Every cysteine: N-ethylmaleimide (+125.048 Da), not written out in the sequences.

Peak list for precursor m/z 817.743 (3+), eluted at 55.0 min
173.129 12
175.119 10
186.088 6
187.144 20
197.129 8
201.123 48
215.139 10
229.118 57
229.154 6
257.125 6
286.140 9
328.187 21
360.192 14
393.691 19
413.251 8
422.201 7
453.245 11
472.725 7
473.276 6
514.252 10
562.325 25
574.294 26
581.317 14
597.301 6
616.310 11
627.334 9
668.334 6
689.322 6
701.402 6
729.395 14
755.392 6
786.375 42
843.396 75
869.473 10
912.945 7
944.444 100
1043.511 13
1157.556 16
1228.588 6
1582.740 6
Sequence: DIVEGLK(gg)GPEAANVTGPDGENVR
Est. probability: 99%
Modified residues: a diglycine remnant of ubiquitin on K7; From protein: CSD domain-containing protein (cey-4, G5EDV3); Protein positions: 146-168; Protein's organism: Caenorhabditis elegans; Residues whose order the peaks leave open: D1-I2, E4-G5, G8-A11, G19-V22
Interpreted peaks: 175.119: y1, 186.088: AN internal, 201.123: a2, 229.118: b2, 257.125: AAN internal, 286.140: VEG internal, 328.187: b3, 393.691: y7++, 413.251: GLK(gg) internal, 422.201: y8++, 472.725: y9++, 514.252: b5, 574.294: y5, 627.334: b6, 689.322: y6, 786.375: y7, 843.396: y8, 869.473: b7, 912.945: y17++, 944.444: y9, 1043.511: y10, 1157.556: y11, 1228.588: y12, 1582.740: y16

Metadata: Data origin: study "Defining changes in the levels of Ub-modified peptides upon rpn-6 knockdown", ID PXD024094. The specimen is from Caenorhabditis elegans. The sample: material: whole worms; genotype: wild type; time: day 5 of adulthood; extract: diGly (K-ε-GG) peptide enrichment; treatment: vector RNAi (control). Protein digestion was performed with trypsin. Note that the data were acquired on Q Exactive HF with HCD fragmentation.